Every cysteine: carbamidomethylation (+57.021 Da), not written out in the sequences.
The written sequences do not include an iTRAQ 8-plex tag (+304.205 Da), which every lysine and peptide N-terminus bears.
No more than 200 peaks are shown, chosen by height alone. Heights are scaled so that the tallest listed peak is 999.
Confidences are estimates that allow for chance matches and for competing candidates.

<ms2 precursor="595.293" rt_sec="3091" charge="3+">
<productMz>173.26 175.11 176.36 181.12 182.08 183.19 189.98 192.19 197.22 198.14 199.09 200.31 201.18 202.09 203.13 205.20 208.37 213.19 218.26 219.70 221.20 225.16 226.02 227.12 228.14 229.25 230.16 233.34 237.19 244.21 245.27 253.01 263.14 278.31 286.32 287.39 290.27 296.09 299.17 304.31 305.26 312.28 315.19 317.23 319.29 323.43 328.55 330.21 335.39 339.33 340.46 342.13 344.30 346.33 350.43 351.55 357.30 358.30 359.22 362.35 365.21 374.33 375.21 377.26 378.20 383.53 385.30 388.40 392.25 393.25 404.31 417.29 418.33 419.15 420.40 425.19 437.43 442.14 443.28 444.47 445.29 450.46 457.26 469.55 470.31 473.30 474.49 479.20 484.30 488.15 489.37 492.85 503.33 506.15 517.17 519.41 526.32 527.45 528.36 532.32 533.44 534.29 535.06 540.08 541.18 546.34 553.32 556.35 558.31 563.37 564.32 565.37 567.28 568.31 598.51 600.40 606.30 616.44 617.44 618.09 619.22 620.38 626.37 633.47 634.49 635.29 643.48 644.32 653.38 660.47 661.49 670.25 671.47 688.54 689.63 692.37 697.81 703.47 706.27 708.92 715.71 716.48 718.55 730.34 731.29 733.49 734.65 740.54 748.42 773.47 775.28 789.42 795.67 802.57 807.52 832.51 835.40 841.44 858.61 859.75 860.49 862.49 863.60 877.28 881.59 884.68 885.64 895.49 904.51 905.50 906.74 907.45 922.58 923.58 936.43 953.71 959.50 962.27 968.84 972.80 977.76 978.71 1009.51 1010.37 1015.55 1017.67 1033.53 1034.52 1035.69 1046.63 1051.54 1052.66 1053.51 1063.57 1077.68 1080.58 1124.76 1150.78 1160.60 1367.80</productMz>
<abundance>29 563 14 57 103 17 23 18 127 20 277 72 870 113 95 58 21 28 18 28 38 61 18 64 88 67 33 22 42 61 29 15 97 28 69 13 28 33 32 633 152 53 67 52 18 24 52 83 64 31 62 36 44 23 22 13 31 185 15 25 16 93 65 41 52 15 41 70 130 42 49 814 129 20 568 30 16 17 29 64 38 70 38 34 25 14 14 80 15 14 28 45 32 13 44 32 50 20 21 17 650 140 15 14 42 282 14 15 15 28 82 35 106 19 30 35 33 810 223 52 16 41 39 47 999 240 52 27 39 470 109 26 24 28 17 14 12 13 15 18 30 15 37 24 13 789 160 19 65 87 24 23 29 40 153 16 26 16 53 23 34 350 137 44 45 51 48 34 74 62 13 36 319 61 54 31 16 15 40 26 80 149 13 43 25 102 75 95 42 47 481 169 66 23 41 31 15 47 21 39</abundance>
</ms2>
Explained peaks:
y1: 175.11
y2: 304.31
y3: 417.29
y4: 546.34
y5: 660.47
y6: 807.52
y7: 922.58
y8: 1051.54
b1: 420.40
b2: 533.44
b3: 634.49
b4: 733.49
b5: 862.49
b6: 977.76
b9: 1367.80
y8-NH3: 1034.52
b3-H2O: 616.44
a1: 392.25
y3 M+1: 418.33
b2 M+1: 534.29
b3-H2O M+1: 617.44
b3 M+1: 635.29
y5 M+1: 661.49
b4 M+1: 734.65
b5 M+1: 863.60
y7 M+1: 923.58
y8-NH3 M+1: 1035.69
y8 M+1: 1052.66
Match: DITVEDM(+15.99)NELER
Est. probability: 99%
Modifications: oxidation on M7
Formula: C66[13C]7H122N19[15N]O29S
Theoretical neutral mass: 1782.8612 Da
Share of listed intensity explained: 55%
Bond coverage: 11 of 11
Observed mass: 1782.857 Da
Residues the ladder does not order: none

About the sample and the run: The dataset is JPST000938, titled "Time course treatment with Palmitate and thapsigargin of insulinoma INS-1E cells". Species: Rattus rattus. Sample details: material: INS-1E insulinoma cells; strain: INS-1E. Protease for the digest: trypsin. For these measurements the instrument was LTQ Orbitrap Velos and fragmentation was done by CID. Fragment masses are of low resolution, good to about 0.5 m/z.